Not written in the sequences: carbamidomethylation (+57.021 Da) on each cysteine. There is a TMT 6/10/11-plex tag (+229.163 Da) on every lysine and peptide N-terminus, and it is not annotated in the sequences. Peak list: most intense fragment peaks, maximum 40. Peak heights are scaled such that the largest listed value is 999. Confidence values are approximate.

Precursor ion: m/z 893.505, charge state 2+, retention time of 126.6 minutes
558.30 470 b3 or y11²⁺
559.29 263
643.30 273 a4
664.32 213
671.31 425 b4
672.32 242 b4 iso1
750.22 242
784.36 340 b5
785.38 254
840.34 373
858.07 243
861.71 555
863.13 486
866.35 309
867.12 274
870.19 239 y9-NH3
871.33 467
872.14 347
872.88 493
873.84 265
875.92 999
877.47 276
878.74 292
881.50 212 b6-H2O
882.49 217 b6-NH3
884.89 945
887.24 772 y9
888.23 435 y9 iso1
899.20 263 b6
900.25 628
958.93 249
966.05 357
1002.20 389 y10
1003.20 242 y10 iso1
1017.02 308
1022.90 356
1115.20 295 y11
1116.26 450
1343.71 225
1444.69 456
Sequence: LTNILDGGAQNTALR
Confidence: 0.90
Chemical formula: C73[13C]4H133N22[15N]O25
Calculated mass: 1784.9948 Da
Explained intensity: 32%
Cleavages seen: 3 of 14
Species: Homo sapiens
Measured neutral mass: 1784.995 Da
Order not fixed by the main ion series: L1-I4, G7-R15

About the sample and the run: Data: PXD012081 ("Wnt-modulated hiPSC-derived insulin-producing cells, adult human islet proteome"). Sample: Homo sapiens. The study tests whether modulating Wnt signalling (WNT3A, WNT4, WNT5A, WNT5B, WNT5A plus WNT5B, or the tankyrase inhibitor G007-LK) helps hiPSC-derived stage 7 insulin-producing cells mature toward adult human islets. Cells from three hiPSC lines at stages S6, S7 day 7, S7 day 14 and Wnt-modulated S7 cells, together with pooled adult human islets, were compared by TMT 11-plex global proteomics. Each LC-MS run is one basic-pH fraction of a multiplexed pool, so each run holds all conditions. Recorded for this sample: run type: fraction series; material: hiPSC-derived pancreatic endocrine cells and adult pancreatic islets (mixed in TMT pool); extract: basic pH reversed-phase peptide fraction. enzyme=trypsin. For these measurements the instrument was Orbitrap Fusion and fragmentation was done by CID. The fragment scans are low resolution (about ±0.5 m/z).